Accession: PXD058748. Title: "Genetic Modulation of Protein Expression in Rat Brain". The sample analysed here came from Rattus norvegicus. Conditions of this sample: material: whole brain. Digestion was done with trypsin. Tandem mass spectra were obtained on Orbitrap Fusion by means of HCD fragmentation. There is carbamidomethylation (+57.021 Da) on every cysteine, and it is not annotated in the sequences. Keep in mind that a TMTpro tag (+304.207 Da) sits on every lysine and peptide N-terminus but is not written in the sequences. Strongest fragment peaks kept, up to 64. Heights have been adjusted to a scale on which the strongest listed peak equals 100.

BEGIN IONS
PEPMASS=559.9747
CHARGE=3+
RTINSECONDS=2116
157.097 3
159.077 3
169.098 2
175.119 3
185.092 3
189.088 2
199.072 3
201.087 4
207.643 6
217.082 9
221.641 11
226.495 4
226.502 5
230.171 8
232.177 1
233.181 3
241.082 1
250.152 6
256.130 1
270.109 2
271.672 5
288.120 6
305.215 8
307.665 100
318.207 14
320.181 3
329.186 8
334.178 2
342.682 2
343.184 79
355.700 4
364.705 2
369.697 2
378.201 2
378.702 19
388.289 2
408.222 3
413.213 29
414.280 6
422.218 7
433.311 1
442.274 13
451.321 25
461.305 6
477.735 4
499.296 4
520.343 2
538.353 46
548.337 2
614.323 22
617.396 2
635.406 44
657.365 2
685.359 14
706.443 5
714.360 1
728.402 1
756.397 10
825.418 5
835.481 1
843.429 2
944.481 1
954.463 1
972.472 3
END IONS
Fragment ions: {"451.321": "y1 +K", "538.353": "y2 +S", "635.406": "y3 +P", "318.207": "y3++", "706.443": "y4 +A", "835.481": "y5 +E", "442.274": "b1 +H", "221.641": "b1++", "499.296": "b2 +G", "250.152": "b2++", "614.323": "b3 +D", "307.665": "b3++", "685.359": "b4 +A", "343.184": "b4++", "756.397": "b5 +A", "378.702": "b5++", "843.429": "b6 +S", "422.218": "b6++", "972.472": "b7 +E", "433.311": "y1-H2O", "520.343": "y2-H2O", "617.396": "y3-H2O", "334.178": "b4-H2O++", "369.697": "b5-H2O++", "825.418": "b6-H2O", "413.213": "b6-H2O++", "954.463": "b7-H2O", "477.735": "b7-H2O++", "414.280": "a1", "657.365": "a4", "728.402": "a5", "944.481": "a7", "157.097": "PS-CO internal", "159.077": "AS internal", "169.098": "AP internal", "185.092": "PS internal", "189.088": "SE-CO internal", "199.072": "SE-H2O internal", "201.087": "EA internal", "217.082": "SE internal", "256.130": "APS internal", "270.109": "ASE-H2O internal", "288.120": "ASE internal", "305.215": "intact tag"}
Top hit: HGDAASEAPSK
Confidence: secure, 99%
Runners-up: nothing close
Precursor mass error: +2.6 ppm
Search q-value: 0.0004
Protein match: Chromogranin-A (Chga, P10354)
Species: Rattus norvegicus
Order not shown by the fragments: none